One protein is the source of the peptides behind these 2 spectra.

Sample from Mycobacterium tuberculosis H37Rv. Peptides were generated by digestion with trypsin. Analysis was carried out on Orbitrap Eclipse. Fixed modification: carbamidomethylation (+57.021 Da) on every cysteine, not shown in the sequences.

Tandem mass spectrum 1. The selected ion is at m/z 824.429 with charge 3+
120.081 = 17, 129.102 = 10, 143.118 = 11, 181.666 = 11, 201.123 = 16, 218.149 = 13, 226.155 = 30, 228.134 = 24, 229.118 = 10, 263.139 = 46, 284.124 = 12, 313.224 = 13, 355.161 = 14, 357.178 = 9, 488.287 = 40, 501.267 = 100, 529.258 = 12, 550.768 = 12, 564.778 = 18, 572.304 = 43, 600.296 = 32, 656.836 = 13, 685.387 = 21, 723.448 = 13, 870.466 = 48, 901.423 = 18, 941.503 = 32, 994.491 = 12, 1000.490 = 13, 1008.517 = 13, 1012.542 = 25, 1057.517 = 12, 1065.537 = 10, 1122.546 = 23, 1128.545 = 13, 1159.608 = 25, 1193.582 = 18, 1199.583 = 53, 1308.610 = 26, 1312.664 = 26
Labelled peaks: y_2 at 218.149, y_5 at 501.267, y_6 at 572.304, y_7 at 685.387, y_9 at 870.466, y_10 at 941.503, y_11 at 1012.542, y_12 at 1159.608, b_7 at 901.423, b_8 at 1000.490, b_9 at 1057.517, b_9²⁺ at 529.258, b_10 at 1128.545, b_10²⁺ at 564.778, b_11 at 1199.583, b_11²⁺ at 600.296, b_12 at 1312.664, b_12²⁺ at 656.836, y_1-H2O at 129.102, y_2-NH3 at 201.123, b_2-NH3²⁺ at 120.081, int(VGA) at 228.134, int(PAD) at 284.124, int(APAD) at 355.161
Best match: VREQLCDVGAAIFAAGQLAPADAK
Chance of being right: 99%

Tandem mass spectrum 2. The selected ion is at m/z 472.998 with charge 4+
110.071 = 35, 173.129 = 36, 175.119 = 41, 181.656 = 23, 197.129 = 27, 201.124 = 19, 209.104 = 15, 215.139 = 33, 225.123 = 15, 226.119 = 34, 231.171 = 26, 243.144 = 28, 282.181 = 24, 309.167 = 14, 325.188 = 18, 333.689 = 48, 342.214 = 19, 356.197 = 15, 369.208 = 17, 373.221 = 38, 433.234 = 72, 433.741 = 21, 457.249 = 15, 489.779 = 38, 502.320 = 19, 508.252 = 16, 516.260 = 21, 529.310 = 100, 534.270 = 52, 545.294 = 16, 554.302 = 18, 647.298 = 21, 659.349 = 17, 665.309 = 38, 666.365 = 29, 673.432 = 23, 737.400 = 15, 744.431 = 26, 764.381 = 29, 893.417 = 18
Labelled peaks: y_1 at 175.119, y_3 at 373.221, y_5 at 529.310, y_6 at 666.365, y_6²⁺ at 333.689, y_7 at 737.400, y_7²⁺ at 369.208, y_9²⁺ at 433.234, y_10²⁺ at 489.779, y_11²⁺ at 554.302, b_4²⁺ at 226.119, y_3-NH3 at 356.197, y_11-H2O²⁺ at 545.294, b_2-H2O at 225.123, b_5-H2O at 534.270, b_6-H2O at 665.309, b_7-H2O at 764.381, b_8-H2O at 893.417, a_2 at 215.139, int(VP) at 197.129, int(AH) at 209.104, immonium H at 110.071
Best match: ELAHTMVELGAAHGVPTR
Chance of being right: 99%

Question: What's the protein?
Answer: Thymidine phosphorylase (deoA, P9WFS1).

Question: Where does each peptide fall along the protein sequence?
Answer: VREQLCDVGAAIFAAGQLAPADAK (144-167), ELAHTMVELGAAHGVPTR (220-237).

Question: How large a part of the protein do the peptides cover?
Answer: 42 of 427 residues; coverage 10%.